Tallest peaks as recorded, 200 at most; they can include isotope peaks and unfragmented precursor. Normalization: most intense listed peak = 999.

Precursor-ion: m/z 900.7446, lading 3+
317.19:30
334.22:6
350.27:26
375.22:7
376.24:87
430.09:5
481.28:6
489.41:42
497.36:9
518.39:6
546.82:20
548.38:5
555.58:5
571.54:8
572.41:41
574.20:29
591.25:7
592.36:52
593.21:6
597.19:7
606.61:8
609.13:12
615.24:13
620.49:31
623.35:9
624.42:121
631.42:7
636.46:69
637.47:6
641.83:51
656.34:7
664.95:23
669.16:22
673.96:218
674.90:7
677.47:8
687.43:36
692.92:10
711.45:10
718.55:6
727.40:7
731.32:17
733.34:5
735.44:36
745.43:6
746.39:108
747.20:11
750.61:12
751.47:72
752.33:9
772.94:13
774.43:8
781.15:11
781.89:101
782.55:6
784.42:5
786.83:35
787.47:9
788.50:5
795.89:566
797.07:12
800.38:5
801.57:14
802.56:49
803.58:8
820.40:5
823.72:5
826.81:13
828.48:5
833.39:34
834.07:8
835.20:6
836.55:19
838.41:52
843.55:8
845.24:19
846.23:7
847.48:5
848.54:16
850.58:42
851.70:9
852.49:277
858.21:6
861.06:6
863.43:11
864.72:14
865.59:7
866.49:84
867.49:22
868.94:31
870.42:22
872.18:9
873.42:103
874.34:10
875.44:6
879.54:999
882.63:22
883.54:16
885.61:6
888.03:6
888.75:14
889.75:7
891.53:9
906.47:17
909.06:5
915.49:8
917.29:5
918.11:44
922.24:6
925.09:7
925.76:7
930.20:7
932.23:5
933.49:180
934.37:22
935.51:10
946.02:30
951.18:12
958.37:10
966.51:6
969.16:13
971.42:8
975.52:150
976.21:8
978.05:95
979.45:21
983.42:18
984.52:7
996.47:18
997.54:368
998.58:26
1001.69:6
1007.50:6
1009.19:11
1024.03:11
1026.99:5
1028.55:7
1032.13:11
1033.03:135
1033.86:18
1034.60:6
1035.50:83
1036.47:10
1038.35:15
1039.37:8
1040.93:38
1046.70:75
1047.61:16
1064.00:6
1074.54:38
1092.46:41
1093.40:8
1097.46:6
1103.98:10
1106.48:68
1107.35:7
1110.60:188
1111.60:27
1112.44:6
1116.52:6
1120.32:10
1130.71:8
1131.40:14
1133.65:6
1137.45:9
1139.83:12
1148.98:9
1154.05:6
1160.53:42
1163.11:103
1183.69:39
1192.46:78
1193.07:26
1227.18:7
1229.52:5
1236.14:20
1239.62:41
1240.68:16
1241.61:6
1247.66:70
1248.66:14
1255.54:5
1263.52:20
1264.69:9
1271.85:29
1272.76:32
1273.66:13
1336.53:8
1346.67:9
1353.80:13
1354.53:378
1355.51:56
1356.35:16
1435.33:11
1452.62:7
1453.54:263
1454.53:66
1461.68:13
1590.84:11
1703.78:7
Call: (tmt)-SPC(cam)GDC(cam)EGFDVHIMDDM(ox)IK(tmt) (confidence 99%)
Mods: a TMT 6/10/11-plex tag on the N-terminus, carbamidomethylation on C3, carbamidomethylation on C6, oxidation on M17 and a TMT 6/10/11-plex tag on K19
Molecular formula: C107[13C]8H180N26[15N]2O38S4
Calculated mass: 2699.2105 Da
Cleavages seen: 15 of 18
Precursor neutral mass: 2699.212 Da
Order not shown by the fragments: P2-C3, G4-D5, C6-E7
Interpreted peaks: 376.24 y(1), 489.41 y(2), 636.46 y(3), 751.47 y(4), 866.49 y(5), 997.54 y(6), 1110.60 y(7), 1247.66 y(8), 624.42 y(8)(2+), 673.96 y(9)(2+), 833.39 y(12)(2+), 978.05 y(14)(2+), 1192.46 y(18)(2+), 317.19 b(1), 574.20 b(3), 746.39 b(5), 1092.46 b(8), 1239.62 b(9), 620.49 b(9)(2+), 1354.53 b(10), 1453.54 b(11), 795.89 b(12)(2+), 852.49 b(13)(2+), 918.11 b(14)(2+), 975.52 b(15)(2+), 1033.03 b(16)(2+), 1106.48 b(17)(2+), 1163.11 b(18)(2+), 979.45 y(6)-H2O, 664.95 y(9)-H2O(2+), 1183.69 y(18)-H2O(2+), 1074.54 b(8)-H2O, 786.83 b(12)-H2O(2+), 1035.50 b(7) or y(15)(2+), 637.47 y(3) M+1, 747.20 b(5) M+1, 752.33 y(4) M+1, 867.49 y(5) M+1, 998.58 y(6) M+1, 1093.40 b(8) M+1, 1111.60 y(7) M+1, 1240.68 b(9) M+1, 1248.66 y(8) M+1, 1355.51 b(10) M+1, 1454.53 b(11) M+1

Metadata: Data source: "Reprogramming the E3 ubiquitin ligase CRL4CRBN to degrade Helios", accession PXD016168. The sample was obtained from Homo sapiens. The sample: run type: fraction series; strain: Jurkat; material: cells; health: T-cell acute lymphoblastic leukemia cell line; time: 4 hours; tmt channels: vehicle (DMSO) x3, ALV1 1 µM, ALV2 1 µM; fraction: 9. The enzyme used for digestion was trypsin. Peptides were fragmented with CID and the spectra were recorded on Orbitrap Fusion Lumos. Fragment tolerance: 0.5 m/z.